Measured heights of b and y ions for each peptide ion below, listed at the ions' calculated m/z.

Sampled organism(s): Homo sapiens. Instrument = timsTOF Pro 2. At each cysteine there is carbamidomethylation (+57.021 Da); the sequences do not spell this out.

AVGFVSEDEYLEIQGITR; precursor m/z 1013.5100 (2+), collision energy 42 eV
1580.7479 = 46 "b14"
1552.7489 = 54 "y13"
1465.7169 = 10 "y12"
1452.6893 = 47 "b13"
1336.6743 = 25 "y11"
1221.6473 = 58 "y10"
1210.5626 = 48 "b11"
1097.4786 = 62 "b10"
1092.6047 = 21 "y9"
934.4153 = 42 "b9"
929.5414 = 46 "y8"
816.4574 = 59 "y7"
805.3727 = 11 "b8"
690.3457 = 67 "b7"
687.4148 = 47 "y6"
574.3307 = 44 "y5"
561.3031 = 40 "b6"
474.2711 = 83 "b5"
446.2722 = 81 "y4"
389.2507 = 41 "y3"
375.2027 = 100 "b4"
276.1666 = 36 "y2"

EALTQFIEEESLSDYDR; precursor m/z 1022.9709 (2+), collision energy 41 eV
1502.6646 = 61 "y12"
1390.6737 = 14 "b12"
1355.5961 = 74 "y11"
1277.5896 = 16 "b11"
1242.5121 = 86 "y10"
1190.5576 = 37 "b10"
1113.4695 = 69 "y9"
1061.5150 = 80 "b9"
984.4269 = 20 "y8"
932.4724 = 66 "b8"
855.3843 = 80 "y7"
803.4298 = 100 "b7"
768.3522 = 61 "y6"
690.3457 = 61 "b6"
655.2682 = 90 "y5"
568.2361 = 16 "y4"
543.2773 = 60 "b5"

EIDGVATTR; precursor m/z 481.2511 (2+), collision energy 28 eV
832.4523 = 16 "y8"
719.3682 = 100 "y7"
686.3356 = 36 "b7"
604.3413 = 44 "y6"
547.3198 = 57 "y5"
448.2514 = 49 "y4"
377.2143 = 25 "y3"
276.1666 = 42 "y2"

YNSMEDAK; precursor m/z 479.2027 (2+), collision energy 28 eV
794.3349 = 57 "y7"
740.2556 = 16 "b6"
680.2920 = 100 "y6"
593.2599 = 13 "y5"
462.2195 = 42 "y4"
365.1456 = 24 "b3"
333.1768 = 20 "y3"
278.1135 = 15 "b2"
218.1499 = 46 "y2"

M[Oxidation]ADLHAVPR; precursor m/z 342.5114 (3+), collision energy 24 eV
807.4471 = 27 "y7"
692.4202 = 34 "y6"
579.3362 = 43 "y5"
447.1908 = 20 "b4"
442.2773 = 100 "y4"
404.2272 = 16 "y7(2+)"
371.2401 = 15 "y3"
346.7137 = 33 "y6(2+)"
334.1067 = 37 "b3"
290.1717 = 31 "y5(2+)"
272.1717 = 42 "y2"